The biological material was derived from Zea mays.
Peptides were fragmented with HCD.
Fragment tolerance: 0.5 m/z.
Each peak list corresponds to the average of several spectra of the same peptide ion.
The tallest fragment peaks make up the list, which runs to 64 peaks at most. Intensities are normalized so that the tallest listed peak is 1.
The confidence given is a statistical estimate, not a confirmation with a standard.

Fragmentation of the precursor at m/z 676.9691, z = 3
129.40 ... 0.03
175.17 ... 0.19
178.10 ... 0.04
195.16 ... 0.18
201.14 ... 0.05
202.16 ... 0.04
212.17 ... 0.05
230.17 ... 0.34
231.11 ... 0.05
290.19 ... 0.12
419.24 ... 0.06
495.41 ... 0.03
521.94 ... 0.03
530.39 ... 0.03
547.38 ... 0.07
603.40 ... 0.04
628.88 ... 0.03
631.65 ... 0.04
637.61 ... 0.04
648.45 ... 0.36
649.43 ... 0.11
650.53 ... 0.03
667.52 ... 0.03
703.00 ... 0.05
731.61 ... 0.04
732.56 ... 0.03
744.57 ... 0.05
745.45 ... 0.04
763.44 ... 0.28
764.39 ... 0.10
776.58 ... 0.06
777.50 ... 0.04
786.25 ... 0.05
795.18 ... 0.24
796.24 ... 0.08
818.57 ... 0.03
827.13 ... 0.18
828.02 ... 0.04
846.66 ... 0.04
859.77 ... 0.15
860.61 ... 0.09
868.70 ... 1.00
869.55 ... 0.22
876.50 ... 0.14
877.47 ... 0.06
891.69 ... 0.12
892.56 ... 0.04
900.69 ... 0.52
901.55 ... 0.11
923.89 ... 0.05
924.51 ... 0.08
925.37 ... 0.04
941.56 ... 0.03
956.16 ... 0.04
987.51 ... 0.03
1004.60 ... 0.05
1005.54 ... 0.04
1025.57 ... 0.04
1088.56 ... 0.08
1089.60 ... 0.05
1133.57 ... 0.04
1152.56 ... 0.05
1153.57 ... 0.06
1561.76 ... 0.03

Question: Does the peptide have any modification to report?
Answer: Yes. Modification(s): oxidation on M5.

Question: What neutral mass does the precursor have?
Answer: The value is 2027.885 Da, the product of (m/z − 1.00728) and 3.

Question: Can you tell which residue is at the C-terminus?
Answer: R, arginine.

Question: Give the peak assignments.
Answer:
175.17: y1
290.19: y2
419.24: y3
547.38: y4
648.45: y5
876.50: y7
1004.60: y8
1133.57: y9
703.00: y11^2
776.58: y12^2
827.13: y13^2
900.69: y14^2
230.17: b2
1025.57: b8
1153.57: b9
987.51: y8-NH3
891.69: y14-H2O^2
212.17: b2-H2O
763.44: y6 or b6-H2O
649.43: y5+i
877.47: y7+i
1005.54: y8+i

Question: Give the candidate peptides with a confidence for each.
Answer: TQFTM[+15.9949]RDEQLDTQEDR
How sure: near certain, 99%

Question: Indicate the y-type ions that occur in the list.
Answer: y1, y2, y3, y4, y5, y7, y8, y9, y11, y12, y13 and y14.

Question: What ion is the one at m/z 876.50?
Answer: Ion y7 is the peak at m/z 876.50: the last 7 residues (LDTQEDR), charge 1+.

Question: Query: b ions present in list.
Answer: b2, b8 and b9.